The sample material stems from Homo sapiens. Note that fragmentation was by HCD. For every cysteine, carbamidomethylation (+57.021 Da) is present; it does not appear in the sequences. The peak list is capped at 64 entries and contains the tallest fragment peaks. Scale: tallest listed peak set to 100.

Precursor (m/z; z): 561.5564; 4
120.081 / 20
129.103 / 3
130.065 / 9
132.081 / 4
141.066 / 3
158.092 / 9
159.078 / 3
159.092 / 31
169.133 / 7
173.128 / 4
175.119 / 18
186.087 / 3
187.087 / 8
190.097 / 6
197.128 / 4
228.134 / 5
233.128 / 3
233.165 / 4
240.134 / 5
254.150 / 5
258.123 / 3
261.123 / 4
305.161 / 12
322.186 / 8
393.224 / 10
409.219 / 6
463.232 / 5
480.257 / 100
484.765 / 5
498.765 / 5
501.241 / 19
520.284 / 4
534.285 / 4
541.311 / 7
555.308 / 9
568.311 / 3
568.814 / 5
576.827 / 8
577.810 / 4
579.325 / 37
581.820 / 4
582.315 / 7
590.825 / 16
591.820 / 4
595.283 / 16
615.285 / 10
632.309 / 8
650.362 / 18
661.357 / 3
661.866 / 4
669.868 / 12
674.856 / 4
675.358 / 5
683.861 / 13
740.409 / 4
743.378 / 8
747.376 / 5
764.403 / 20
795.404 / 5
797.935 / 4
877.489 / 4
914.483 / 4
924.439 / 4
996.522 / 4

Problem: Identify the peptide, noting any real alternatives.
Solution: RGATDNKGPVLAWINAVSAFR [0.99]

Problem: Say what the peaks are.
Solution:
  120.081 Imm-F
  141.066 internal-SA-H2O
  158.092 y(1)-NH3
  159.078 internal-SA
  159.092 Imm-W
  169.133 internal-PV-CO
  175.119 y(1)
  186.087 internal-NA
  197.128 internal-PV
  228.134 internal-IN
  254.150 internal-GPV
  258.123 internal-AW
  305.161 y(2)-NH3
  322.186 y(2)
  393.224 y(3)
  463.232 y(4)-NH3
  480.257 y(4)
  498.765 b(10)^2+
  501.241 b(5)
  555.308 b(11)^2+
  579.325 y(5)
  581.820 b(12)-H2O^2+
  582.315 b(12)-NH3^2+
  590.825 b(12)^2+
  615.285 b(6)
  650.362 y(6)
  674.856 b(13)-H2O^2+
  675.358 b(13)-H2O^2+ isotope
  683.861 b(13)^2+
  740.409 b(14)^2+
  743.378 b(7)
  747.376 y(7)-NH3
  764.403 y(7)
  877.489 y(8)
  996.522 b(10)

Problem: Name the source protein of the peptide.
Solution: Beta-Ala-His dipeptidase (CNDP1, Q96KN2), residues 161 to 181.

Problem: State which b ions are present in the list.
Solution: b5, b6, b7, b10, b11, b12, b13 and b14.

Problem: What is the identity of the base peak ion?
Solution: At m/z 480.257: y(4), corresponding to the last 4 residues (SAFR), charge 1+.